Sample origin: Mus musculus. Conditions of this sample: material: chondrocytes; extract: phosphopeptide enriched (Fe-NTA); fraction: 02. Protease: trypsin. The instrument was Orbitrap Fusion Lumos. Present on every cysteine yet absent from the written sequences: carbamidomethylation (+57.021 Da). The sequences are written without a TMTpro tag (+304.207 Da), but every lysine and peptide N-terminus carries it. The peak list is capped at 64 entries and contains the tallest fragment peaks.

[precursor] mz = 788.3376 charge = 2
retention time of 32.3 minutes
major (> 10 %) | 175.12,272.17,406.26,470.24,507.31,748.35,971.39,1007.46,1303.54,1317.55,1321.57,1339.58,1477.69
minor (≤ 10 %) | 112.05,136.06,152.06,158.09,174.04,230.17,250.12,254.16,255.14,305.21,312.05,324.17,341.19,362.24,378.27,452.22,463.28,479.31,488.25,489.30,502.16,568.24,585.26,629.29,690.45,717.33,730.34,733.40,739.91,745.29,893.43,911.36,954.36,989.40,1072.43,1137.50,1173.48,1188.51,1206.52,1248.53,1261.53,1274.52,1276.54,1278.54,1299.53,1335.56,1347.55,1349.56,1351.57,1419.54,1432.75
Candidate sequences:
1. TTPECDES[Phospho]PR | confident, 99%
Molecular formula: C54[13C]7H100N15[15N]2O27PS
Intensity explained: 33%
Protein match: Protein FRA10AC1 homolog (Fra10ac1, Q8BP78)
Neutral mass: 1574.661 Da
Order taken from the database: P3-E4, D6-E7
Labelled peaks:
272.17,y2
470.24,y4-H3PO4
507.31,b2
971.39,y8-H3PO4
406.26,b1
175.12,y1
1206.52,b8-H3PO4
745.29,y6-H3PO4
733.40,b4
1072.43,y9-H3PO4
341.19,y3-H3PO4
255.14,y2-NH3
305.21,tag ion
489.30,b2-H2O
1137.50,b7
502.16,internal PECD
585.26,y5-H3PO4
893.43,b5
378.27,a1
479.31,a2
254.16,y2-H2O
158.09,y1-NH3